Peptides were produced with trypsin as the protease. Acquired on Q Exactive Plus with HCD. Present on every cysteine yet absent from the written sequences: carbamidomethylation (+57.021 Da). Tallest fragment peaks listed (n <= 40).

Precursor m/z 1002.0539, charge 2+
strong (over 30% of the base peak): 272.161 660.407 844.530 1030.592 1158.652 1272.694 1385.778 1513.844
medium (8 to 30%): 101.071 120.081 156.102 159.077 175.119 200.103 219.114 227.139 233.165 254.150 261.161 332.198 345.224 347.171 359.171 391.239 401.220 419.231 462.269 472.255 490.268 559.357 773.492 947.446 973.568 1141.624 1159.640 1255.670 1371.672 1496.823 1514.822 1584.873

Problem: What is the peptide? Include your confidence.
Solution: SALFAQLNQGEAITK[hydroxyisobutyryl]GLR - 90%

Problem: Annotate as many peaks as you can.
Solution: [(175.119, "y1"), (345.224, "y3"), (559.357, "y4"), (660.407, "y5"), (773.492, "y6"), (844.530, "y7"), (973.568, "y8"), (1030.592, "y9"), (1158.652, "y10"), (1272.694, "y11"), (1385.778, "y12"), (1513.844, "y13"), (1584.873, "y14"), (159.077, "b2"), (272.161, "b3"), (419.231, "b4"), (490.268, "b5"), (1141.624, "y10-NH3"), (1255.670, "y11-NH3"), (1496.823, "y13-NH3"), (254.150, "b3-H2O"), (401.220, "b4-H2O"), (472.255, "b5-H2O"), (462.269, "a5"), (200.103, "AQ internal"), (219.114, "FA internal"), (233.165, "LF-CO internal"), (261.161, "LF internal"), (332.198, "ALF internal"), (347.171, "FAQ internal"), (101.071, "Imm-Q"), (120.081, "Imm-F")]

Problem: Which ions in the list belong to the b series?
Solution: b2, b3, b4 and b5.

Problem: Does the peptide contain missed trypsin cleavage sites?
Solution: It has none.

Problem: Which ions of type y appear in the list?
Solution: y1, y3, y4, y5, y6, y7, y8, y9, y10, y11, y12, y13 and y14.